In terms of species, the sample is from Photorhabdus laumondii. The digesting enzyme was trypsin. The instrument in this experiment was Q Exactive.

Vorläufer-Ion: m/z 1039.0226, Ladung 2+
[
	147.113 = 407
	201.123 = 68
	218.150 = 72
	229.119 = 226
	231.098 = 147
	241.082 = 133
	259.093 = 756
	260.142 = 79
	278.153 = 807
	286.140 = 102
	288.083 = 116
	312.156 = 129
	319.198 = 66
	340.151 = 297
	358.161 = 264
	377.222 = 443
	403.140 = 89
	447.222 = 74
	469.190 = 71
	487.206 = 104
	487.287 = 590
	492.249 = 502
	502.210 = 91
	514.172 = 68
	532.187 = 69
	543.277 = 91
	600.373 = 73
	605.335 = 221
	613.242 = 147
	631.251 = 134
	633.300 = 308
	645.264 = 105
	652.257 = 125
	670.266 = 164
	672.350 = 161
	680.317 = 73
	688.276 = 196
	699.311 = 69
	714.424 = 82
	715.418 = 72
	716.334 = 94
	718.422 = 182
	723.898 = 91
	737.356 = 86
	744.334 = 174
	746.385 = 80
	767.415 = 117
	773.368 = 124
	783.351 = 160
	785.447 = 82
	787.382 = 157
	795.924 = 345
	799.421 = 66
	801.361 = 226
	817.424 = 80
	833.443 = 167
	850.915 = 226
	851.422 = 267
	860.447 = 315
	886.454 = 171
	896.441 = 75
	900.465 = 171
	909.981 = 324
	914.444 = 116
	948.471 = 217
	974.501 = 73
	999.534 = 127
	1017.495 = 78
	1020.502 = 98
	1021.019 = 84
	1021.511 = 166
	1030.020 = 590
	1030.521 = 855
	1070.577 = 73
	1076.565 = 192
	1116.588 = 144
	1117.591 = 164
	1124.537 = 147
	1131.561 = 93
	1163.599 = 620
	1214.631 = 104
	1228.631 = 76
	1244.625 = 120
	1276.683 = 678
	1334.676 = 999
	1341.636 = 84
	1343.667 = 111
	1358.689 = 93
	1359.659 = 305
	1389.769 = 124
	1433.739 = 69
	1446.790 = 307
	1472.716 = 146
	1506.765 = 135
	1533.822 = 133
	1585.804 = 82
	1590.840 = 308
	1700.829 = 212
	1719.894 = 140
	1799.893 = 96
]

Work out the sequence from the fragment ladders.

Precursor neutral mass is 2076.031 Da (m/z 1039.0226, charge state 2+).

y series, C-terminal end first, starting from the mass of water plus a proton (19.018):
y1 147.113: +128.095 = K
y2 278.153: +131.040 = M
y3 377.222: +99.069 = V
y4 492.249: +115.027 = D
y5 605.335: +113.086 = L/I
y6 718.422: +113.087 = L/I
y7 833.443: +115.021 = D
y8 948.471: +115.028 = D
y9 1076.565: +128.094 = K
y10 1163.599: +87.034 = S
y11 1276.683: +113.084 = L/I
y12 1389.769: +113.086 = L/I
y13 1446.790: +57.021 = G
y14 1533.822: +87.032 = S
y15 1590.840: +57.018 = G
y16 1719.894: +129.054 = E
What remains between the final y ion and the whole peptide (MH+)? 357.14 = residues left unassigned

From the N-terminus, the b series, with one proton (1.007) as its origin:
b2 259.093: +258.086 = a mass that would fit E + E
b3 358.161: +99.068 = V
b4 487.206: +129.045 = E
b(n) 688.276: +201.070 = a gap (could be N + S, in either order)
b(n) 801.361: +113.085 = L/I
b(n) 914.444: +113.083 = L/I
b(n) 1472.716: +558.272 = residues left unassigned
b(n) 1585.804: +113.088 = L/I
b(n) 1700.829: +115.025 = D
b(n) 1799.893: +99.064 = V
From: last b ion; to: whole peptide (MH+ - H2O); difference: 259.13 = a gap (could be K + M, in either order)

Partial sequence: {258.086}VEGSGLLSKDDLLDVMK. L stands for leucine or isoleucine, which have the same mass.

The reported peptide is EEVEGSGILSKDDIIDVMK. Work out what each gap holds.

EE weighs 258.085, for the gap of 258.086.
Its calculated mass is 2076.030 Da, and the precursor gives 2076.031.

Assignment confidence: almost certain, 99%
Fragment assignments: y1 (147.113), int. LS (201.123), int. EV (229.119), a2 (231.098), b2-H2O (241.082), b2 (259.093), y2-H2O (260.142), y2 (278.153), int. VEG (286.140), b3-H2O (340.151), b3 (358.161), y3 (377.222), b4-H2O (469.190), b4 (487.206), y4 (492.249), y5 (605.335), b6-H2O (613.242), b7-H2O (670.266), b13²⁺ (680.317), b7 (688.276), y6 (718.422), y13²⁺ (723.898), y14²⁺ (767.415), a8 (773.368), b8-H2O (783.351), y15²⁺ (795.924), b8 (801.361), y7 (833.443), b16²⁺ (850.915), b16²⁺ M+1 (851.422), y16²⁺ (860.447), a9 (886.454), b9-H2O (896.441), y17²⁺ (909.981), b9 (914.444), y8 (948.471), y18²⁺ (974.501), precursor-H2O²⁺ (1030.020), precursor-H2O²⁺ M+1 (1030.521), y9 (1076.565), y10 (1163.599), y11 (1276.683), y12 (1389.769), y13 (1446.790), b14 (1472.716), y14 (1533.822), b15 (1585.804), y15 (1590.840), b16 (1700.829), y16 (1719.894), b17 (1799.893)